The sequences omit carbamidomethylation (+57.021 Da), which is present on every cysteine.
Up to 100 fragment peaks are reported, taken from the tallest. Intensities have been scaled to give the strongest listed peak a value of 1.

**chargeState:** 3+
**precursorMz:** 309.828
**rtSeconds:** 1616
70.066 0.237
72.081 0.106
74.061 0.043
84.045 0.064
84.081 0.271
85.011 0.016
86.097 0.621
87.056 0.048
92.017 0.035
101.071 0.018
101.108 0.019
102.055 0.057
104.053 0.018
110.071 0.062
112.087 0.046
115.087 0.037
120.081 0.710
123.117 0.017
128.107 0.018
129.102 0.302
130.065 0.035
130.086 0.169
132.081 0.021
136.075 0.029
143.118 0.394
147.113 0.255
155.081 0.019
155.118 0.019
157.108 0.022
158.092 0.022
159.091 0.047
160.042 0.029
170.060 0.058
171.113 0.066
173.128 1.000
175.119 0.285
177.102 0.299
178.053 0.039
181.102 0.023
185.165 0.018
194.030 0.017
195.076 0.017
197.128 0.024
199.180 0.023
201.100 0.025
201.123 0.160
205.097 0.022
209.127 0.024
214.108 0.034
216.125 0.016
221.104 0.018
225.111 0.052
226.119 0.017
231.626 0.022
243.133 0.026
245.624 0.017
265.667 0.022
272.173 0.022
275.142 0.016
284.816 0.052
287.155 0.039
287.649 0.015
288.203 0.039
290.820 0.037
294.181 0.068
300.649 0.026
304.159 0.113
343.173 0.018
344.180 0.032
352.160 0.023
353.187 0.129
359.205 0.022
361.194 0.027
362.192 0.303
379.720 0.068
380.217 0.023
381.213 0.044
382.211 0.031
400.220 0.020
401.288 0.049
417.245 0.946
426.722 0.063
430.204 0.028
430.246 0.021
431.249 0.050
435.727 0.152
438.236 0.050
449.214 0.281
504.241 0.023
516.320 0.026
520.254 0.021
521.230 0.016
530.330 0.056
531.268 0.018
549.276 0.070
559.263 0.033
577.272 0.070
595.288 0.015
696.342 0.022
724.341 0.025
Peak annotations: y1+ at 147.113 | y1++ at 74.061 | y2+ at 294.181 | y3+ at 381.213 | y4+ at 438.236 | y6++ at 362.192 | y7++ at 435.727 | y7+++ at 290.820 | b2+ at 205.097 | b3+ at 361.194 | b3++ at 181.102 | b4++ at 245.624 | y1-H2O+ at 129.102 | y1-NH3+ at 130.086 | y6-H2O++ at 353.187 | y7-H2O++ at 426.722 | a2+ at 177.102 | REG internal at 343.173 | REGS internal at 430.204 | imm E-H2O at 84.045 | imm K-NH3 at 84.081 | imm K at 101.108 | imm E at 102.055 | imm R-NH3 at 112.087 | imm F at 120.081
Call: GFREGSFK (0.99)
Modified residues: none
Molecular formula: C42H62N12O12
Monoisotopic mass: 926.4610 Da
Matched intensity: 34%
Cleavages seen: 7 of 7
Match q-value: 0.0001
Neutral mass: 926.462 Da
Order not shown by the fragments: none

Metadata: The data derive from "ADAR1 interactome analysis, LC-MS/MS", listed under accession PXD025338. The sample was prepared from Homo sapiens. The proteins had been digested by trypsin. Mass spectrometer: Q Exactive. Fragmentation method: HCD.